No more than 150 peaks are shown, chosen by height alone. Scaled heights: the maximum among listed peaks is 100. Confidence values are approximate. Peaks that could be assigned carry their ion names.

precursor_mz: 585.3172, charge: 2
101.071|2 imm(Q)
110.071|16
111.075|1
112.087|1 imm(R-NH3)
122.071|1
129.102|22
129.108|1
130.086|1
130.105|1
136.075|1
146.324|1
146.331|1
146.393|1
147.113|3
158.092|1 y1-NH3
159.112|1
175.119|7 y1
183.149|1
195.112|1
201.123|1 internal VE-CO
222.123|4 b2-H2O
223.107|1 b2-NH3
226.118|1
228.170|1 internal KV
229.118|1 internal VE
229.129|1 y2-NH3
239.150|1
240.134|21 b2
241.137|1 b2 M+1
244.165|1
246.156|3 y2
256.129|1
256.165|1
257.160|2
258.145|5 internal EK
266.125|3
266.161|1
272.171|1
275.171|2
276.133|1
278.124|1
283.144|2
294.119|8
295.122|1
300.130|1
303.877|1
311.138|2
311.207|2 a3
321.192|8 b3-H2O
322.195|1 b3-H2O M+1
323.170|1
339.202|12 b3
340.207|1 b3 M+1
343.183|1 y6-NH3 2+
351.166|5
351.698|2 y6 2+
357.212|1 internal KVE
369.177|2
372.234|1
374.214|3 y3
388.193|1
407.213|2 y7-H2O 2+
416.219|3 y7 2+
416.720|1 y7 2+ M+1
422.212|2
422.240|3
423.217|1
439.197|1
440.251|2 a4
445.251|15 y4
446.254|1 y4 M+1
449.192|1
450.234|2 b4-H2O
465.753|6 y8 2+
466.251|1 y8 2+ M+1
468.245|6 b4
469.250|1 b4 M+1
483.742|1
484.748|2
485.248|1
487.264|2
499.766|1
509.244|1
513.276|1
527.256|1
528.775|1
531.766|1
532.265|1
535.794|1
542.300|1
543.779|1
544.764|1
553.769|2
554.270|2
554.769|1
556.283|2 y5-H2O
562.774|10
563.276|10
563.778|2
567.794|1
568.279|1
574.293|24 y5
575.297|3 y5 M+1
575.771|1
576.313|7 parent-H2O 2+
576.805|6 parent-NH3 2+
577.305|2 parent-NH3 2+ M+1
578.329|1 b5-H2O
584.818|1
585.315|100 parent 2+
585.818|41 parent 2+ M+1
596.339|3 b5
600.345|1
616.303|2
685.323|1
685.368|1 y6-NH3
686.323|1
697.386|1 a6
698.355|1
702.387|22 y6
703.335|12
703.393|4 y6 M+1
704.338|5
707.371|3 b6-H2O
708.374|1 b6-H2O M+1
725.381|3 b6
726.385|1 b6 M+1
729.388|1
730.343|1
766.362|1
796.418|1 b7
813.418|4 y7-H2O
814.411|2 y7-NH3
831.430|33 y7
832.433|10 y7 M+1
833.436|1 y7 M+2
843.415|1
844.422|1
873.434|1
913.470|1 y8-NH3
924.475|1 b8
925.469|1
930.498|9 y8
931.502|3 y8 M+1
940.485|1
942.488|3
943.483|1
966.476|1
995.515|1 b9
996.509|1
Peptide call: (-17.03)-QKVEKEAQAR (0.99)
Monoisotopic mass: 1168.6200 Da
Precursor error: -0.2 ppm
Backbone bonds with an ion: 8 of 9
Protein: Plasmalemma vesicle-associated protein (PLVAP, Q9BX97)
Order not shown by the fragments: Q1-K2

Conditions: Biological source: Homo sapiens. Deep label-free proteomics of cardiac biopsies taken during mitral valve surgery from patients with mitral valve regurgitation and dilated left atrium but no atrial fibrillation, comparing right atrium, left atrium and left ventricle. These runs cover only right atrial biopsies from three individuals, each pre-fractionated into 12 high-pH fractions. Sample conditions: material: right atrium biopsy; clinical group: mitral valve regurgitation; fraction: 2. Protease: trypsin. Recorded with HCD fragmentation (instrument: Q Exactive).